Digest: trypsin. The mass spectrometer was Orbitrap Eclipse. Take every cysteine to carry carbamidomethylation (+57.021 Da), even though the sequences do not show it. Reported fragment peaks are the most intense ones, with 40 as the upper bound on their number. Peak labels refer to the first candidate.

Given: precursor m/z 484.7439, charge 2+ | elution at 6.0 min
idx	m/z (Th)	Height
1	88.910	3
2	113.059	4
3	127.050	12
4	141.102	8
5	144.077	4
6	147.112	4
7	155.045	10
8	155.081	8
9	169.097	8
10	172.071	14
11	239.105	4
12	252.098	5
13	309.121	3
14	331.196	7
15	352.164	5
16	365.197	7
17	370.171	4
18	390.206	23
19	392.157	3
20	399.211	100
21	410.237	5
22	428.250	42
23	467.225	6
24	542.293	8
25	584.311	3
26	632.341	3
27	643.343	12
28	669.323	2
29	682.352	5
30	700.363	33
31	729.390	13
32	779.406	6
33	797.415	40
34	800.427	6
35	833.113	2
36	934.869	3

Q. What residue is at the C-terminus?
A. Lysine, K.

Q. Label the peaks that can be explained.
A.
147.112 y1
331.196 y3
428.250 y4
542.293 y5
643.343 y6
700.363 y7
797.415 y8
399.211 y8^2+
172.071 b2
410.237 y4-18
682.352 y7-18
779.406 y8-18
390.206 y8-18^2+
155.045 b2-17
252.098 b3-17
309.121 b4-17
144.077 a2
155.081 PG internal
370.171 NPGT internal
467.225 PGTNP internal

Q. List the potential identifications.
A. GNPGTNPPSK
Confidence in the match: 99%
Lower-ranked matches: -